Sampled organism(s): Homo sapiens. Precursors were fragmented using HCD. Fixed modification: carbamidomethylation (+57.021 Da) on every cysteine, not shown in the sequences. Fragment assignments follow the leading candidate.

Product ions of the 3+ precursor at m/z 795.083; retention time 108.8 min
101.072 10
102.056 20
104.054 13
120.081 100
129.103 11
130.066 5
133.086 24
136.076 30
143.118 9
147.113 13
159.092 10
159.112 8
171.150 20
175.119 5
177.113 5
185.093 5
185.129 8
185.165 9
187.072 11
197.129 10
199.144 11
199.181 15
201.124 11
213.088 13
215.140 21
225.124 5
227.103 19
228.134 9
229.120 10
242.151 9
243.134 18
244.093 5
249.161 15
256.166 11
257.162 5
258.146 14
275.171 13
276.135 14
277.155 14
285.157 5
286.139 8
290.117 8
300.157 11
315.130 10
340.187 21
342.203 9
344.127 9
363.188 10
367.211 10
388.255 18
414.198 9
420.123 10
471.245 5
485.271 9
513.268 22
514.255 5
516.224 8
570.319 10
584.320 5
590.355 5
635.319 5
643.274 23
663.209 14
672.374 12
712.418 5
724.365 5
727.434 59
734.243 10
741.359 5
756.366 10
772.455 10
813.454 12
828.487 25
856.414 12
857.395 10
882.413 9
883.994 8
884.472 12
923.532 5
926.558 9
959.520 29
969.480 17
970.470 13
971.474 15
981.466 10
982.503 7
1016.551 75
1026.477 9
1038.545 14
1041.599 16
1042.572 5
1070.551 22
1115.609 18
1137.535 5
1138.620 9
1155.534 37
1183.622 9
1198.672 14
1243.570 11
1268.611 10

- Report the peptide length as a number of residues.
  23 amino acid residues.

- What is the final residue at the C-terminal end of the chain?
  K = lysine.

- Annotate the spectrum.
  Imm-Q 101.072
Imm-E 102.056
Imm-M 104.054
y(1)-18 129.103
y(1) 147.113
a(2) 171.150
b(2) 199.144
int VGA 228.134
b(3) 256.166
y(2)-18 257.162
y(2)-17 258.146
y(2) 275.171
int VGAG 285.157
int DLG 286.139
int GMT 290.117
int LGE 300.157
int GAGE 315.130
int PEI 340.187
int ELV 342.203
int PMD 344.127
y(3) 388.255
a(6) 485.271
b(6) 513.268
int PMDLGE 643.274
y(6) 727.434
b(8) 741.359
y(7) 828.487
y(8) 959.520
b(10) 969.480
y(9) 1016.551
b(11) 1026.477
y(10) 1115.609
b(12)-18 1137.535
b(12) 1155.534
b(13) 1268.611

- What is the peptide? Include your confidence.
  VVGAGEPMDLGELVGMTPEIIQK
Confidence in the match: 99%

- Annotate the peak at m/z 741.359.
  m/z 741.359 = b(8); the first 8 residues (VVGAGEPM), charge 1+.

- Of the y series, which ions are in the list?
  y1, y2, y3, y6, y7, y8, y9 and y10.